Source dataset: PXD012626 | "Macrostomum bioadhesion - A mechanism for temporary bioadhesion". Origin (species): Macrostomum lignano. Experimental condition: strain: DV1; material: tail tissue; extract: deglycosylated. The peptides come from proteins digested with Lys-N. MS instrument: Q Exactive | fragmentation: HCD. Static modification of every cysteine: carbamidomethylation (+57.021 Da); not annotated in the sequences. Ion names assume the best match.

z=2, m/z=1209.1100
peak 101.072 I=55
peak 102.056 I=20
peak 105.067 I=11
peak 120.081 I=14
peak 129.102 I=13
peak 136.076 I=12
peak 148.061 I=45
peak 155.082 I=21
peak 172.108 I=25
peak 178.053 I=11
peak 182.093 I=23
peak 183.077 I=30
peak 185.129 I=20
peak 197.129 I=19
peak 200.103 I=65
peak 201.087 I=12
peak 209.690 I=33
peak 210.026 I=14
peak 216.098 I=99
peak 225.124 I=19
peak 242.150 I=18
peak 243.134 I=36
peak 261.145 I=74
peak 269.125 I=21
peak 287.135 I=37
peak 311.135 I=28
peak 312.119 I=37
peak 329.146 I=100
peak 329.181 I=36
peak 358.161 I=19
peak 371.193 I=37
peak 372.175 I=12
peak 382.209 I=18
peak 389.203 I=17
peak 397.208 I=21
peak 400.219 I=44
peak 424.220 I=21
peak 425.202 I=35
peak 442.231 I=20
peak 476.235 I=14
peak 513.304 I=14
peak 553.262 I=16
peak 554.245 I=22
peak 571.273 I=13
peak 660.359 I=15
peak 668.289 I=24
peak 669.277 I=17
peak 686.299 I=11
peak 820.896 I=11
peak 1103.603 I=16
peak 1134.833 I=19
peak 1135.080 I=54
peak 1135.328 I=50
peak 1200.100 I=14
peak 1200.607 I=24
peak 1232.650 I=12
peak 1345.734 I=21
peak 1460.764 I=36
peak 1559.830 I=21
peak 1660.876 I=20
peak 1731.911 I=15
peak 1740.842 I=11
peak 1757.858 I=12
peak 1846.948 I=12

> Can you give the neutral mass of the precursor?
With 1.00728 as the proton mass, (m/z − 1.00728) × 2 = 2416.205 Da.

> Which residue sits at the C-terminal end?
Glutamate (E)

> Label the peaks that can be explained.
  148.061 y1 +E
  261.145 y2 +L
  389.203 y3 +Q
  476.235 y4 +S
  660.359 y6 +LA
  1103.603 y10
  1232.650 y11 +E
  1345.734 y12 +L
  1460.764 y13 +D
  1559.830 y14 +V
  1660.876 y15 +T
  1731.911 y16 +A
  1846.948 y17 +D
  200.103 b2 +QA
  329.146 b3 +E
  442.231 b4 +L
  571.273 b5 +E
  686.299 b6 +D
  1757.858 b16
  243.134 y2-H2O
  371.193 y3-H2O
  372.175 y3-NH3
  182.093 b2-H2O
  183.077 b2-NH3
  311.135 b3-H2O
  312.119 b3-NH3
  424.220 b4-H2O
  425.202 b4-NH3
  553.262 b5-H2O
  554.245 b5-NH3
  668.289 b6-H2O
  669.277 b6-NH3
  820.896 b15-H2O 2+
  1740.842 b16-NH3
  101.072 a1
  172.108 a2
  1200.100 precursor-H2O 2+
  185.129 internal-LA
  201.087 internal-AE
  216.098 internal-SQ
  242.150 internal-QL
  269.125 internal-ASQ-H2O
  287.135 internal-ASQ
  329.181 internal-SQL
  358.161 internal-LED
  400.219 internal-LASQ
  102.056 Imm-E
  1200.607 precursor-H2O 2+ M+1

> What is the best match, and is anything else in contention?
{"QAELEDATVDLERSTVLASQLE": 0.99}

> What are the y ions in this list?
y1, y2, y3, y4, y6, y10, y11, y12, y13, y14, y15, y16 and y17.

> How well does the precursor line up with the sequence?
Taking 1209.1057 as the calculated m/z, the error equals +3.5 ppm.

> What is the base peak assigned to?
m/z 329.146 is identified as b3, representing the first 3 residues (QAE), charge 1+.